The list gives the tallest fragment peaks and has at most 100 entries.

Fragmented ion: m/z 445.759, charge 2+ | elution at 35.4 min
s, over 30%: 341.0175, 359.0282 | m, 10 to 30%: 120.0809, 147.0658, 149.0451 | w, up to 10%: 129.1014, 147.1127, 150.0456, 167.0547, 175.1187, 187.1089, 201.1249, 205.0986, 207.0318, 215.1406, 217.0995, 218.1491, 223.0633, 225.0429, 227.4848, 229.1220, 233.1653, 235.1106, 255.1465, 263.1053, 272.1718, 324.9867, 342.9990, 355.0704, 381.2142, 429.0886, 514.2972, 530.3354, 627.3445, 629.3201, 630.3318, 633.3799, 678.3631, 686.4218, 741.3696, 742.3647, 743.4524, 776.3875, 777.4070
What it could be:
- FGGVIELR	probable
Modified residues: none; Intensity explained: 10%; Protein's organism: Bos taurus; Order not fixed by the main ion series: G3-V4, I5-L7
Marked peaks:
120.0809: imm F
743.4524: y7
175.1187: y1
530.3354: y4
686.4218: y6
205.0986: b2

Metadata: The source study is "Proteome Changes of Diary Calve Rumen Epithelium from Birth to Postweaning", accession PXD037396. In terms of species, the sample is from Bos taurus. Sample details: strain: Holstein; material: rumen epithelium. Protease used: trypsin. Acquired on Q Exactive HF with HCD.